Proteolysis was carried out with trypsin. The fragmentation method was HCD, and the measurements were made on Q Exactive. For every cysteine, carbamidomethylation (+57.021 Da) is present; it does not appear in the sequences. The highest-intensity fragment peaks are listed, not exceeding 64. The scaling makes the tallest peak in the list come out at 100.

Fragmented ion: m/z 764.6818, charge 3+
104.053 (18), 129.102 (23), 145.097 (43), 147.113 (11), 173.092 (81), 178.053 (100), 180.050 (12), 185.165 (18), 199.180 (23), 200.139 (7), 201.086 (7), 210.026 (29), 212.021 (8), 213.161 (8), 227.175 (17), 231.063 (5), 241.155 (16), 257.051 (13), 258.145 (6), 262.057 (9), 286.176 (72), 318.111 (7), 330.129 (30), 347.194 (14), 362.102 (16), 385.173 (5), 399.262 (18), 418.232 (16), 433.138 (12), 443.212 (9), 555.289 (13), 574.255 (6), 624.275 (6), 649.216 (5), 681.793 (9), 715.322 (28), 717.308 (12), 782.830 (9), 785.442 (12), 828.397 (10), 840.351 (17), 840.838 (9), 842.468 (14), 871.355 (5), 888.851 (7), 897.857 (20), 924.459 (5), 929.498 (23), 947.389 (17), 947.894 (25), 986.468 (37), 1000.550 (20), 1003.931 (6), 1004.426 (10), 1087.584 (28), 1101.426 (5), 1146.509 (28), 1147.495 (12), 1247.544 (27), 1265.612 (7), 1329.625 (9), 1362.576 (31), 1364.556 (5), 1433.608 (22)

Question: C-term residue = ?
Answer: Lysine, i.e. K.

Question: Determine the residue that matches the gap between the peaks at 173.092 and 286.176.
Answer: The gap comes to 113.084. The residue that fits is leucine or isoleucine (L/I), residue mass 113.084.

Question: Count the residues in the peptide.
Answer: A total of 21 residues.

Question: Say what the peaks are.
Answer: y1 +K (147.113); y3 +AE (347.194); y4 +A (418.232); y5 +H (555.289); y6 +C (715.322); y7 +I (828.397); y9 +GT (986.468); y10 +C (1146.509); y11 +T (1247.544); y11(2+) (624.275); y12 +D (1362.576); y12(2+) (681.793); y13 +A (1433.608); y13(2+) (717.308); y14(2+) +M (782.830); y15(2+) +D (840.351); y16(2+) +D (897.857); y17(2+) +V (947.389); y18(2+) +L (1003.931); b2 +TA (173.092); b3 +I (286.176); b4 +L (399.262); y1-H2O (129.102); y2-H2O (258.145); y16-H2O(2+) (888.851); a2 (145.097); internal-LV-CO (185.165); internal-IL-CO (199.180); internal-AE (201.086); internal-LV (213.161); internal-IL (227.175); internal-DD (231.063); internal-DMA (318.111); internal-VDD (330.129); internal-DDM (362.102); internal-DDMA (433.138); internal-LVDD (443.212); Imm-M (104.053); y17(2+) M+1 (947.894); y18(2+) M+1 (1004.426)

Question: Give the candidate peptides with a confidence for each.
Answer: TAILVDDMADTCGTICHAAEK
Posterior probability: 0.99

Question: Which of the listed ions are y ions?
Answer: y1, y3, y4, y5, y6, y7, y9, y10, y11, y12, y13, y14, y15, y16, y17 and y18.

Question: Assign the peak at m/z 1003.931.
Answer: The signal at m/z 1003.931 corresponds to y18(2+), namely the last 18 residues (LVDDMADTCGTICHAAEK), charge 2+.